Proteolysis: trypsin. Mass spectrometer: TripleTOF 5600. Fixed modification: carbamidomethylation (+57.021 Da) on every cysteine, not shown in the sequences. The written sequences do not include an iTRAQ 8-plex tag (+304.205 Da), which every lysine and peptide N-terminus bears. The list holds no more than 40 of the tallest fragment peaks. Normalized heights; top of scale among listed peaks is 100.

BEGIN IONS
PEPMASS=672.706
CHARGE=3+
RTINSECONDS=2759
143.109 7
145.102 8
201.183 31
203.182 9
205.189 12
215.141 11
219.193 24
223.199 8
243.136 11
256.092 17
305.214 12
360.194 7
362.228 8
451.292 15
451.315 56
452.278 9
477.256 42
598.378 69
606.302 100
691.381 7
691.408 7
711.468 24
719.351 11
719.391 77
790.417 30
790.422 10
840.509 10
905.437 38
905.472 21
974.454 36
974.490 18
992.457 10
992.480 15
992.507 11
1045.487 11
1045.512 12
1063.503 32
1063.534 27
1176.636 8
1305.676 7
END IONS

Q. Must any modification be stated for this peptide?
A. No, there is none to report.

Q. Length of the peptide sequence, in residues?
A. A total of 13 residues.

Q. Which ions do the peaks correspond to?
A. 451.315 (y1 +K); 598.378 (y2 +F); 711.468 (y3 +I); 840.509 (y4 +E); 362.228 (b1 +G); 477.256 (b2 +D); 606.302 (b3 +E); 719.391 (b4 +L); 790.422 (b5 +A); 905.437 (b6 +D); 992.480 (b7 +S); 1063.534 (b8 +A); 974.490 (b7-H2O); 1045.512 (b8-H2O); 305.214 (whole tag)

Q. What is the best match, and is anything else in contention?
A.
* GDELADSALEIFK 99%